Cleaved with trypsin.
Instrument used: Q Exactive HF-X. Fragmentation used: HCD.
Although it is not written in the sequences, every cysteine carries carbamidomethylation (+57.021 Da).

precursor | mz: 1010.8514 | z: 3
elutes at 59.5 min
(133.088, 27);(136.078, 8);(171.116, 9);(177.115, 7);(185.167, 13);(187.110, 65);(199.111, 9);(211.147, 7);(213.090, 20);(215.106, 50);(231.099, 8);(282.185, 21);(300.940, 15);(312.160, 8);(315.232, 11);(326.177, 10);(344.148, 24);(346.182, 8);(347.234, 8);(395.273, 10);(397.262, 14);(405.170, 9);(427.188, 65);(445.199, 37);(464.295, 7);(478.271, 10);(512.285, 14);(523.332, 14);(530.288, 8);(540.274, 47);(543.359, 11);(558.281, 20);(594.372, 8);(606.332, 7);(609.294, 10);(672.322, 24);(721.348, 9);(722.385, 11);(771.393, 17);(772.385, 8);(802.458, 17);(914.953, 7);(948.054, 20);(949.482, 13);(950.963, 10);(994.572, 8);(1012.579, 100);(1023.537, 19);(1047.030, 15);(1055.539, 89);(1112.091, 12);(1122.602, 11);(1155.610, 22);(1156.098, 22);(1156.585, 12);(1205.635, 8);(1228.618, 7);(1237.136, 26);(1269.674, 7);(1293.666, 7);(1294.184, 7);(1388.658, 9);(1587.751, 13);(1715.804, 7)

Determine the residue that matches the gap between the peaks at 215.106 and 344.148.
Measured gap 129.042 versus residue mass 129.043: a match to glutamate (E).

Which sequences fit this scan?
* DVETLYSIPLALQAQNM(ox)DQIVCDHLK, 99%

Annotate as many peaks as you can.
397.262 -> y3, 512.285 -> y4, 672.322 -> y5, 771.393 -> y6, 1388.658 -> y11, 1587.751 -> y13, 1715.804 -> y14, 914.953 -> y15++, 1055.539 -> y18++, 1112.091 -> y19++, 1155.610 -> y20++, 1237.136 -> y21++, 1293.666 -> y22++, 215.106 -> b2, 344.148 -> b3, 445.199 -> b4, 558.281 -> b5, 721.348 -> b6, 1023.537 -> y18-CH4SO++, 1047.030 -> y18-NH3++, 1228.618 -> y21-NH3++, 427.188 -> b4-H2O, 540.274 -> b5-H2O, 187.110 -> a2, 530.288 -> a5, 211.147 -> int(IP), 213.090 -> int(ET-H2O), 231.099 -> int(ET), 282.185 -> int(PLA), 395.273 -> int(IPLA), 523.332 -> int(PLALQ), 594.372 -> int(PLALQA), 136.078 -> imm(Y)

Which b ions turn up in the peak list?
b2, b3, b4, b5 and b6.

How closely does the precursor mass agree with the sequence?
Using the theoretical m/z of 1010.8352, one obtains an error of +16.0 ppm.

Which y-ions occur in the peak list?
y3, y4, y5, y6, y11, y13, y14, y15, y18, y19, y20, y21 and y22.